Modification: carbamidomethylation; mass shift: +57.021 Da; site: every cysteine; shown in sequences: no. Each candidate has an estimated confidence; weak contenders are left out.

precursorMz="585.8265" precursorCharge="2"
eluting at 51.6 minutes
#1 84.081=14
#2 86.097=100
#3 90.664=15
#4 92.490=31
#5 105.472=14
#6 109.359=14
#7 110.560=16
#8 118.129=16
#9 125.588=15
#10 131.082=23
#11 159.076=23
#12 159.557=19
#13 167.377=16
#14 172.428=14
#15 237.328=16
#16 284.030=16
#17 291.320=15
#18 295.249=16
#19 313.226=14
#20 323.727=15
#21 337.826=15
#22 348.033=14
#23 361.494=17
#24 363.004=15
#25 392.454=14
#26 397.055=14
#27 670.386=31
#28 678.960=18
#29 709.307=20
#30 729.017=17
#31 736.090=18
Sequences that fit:
#1 ASLTQGEVLPR, tentative
Precursor neutral mass: 1169.638 Da
Fragment matches:
| m/z | ion |
|---|---|
| 670.386 | y6 |
| 159.076 | b2 +AS |
| 131.082 | a2 |
| 86.097 | imm. L/I |

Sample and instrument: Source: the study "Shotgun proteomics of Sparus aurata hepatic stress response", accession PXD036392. In terms of species, the sample is from Sparus aurata. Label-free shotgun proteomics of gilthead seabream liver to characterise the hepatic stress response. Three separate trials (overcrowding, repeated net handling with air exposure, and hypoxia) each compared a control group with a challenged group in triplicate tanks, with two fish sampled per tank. Digest: trypsin. MS used: Q Exactive.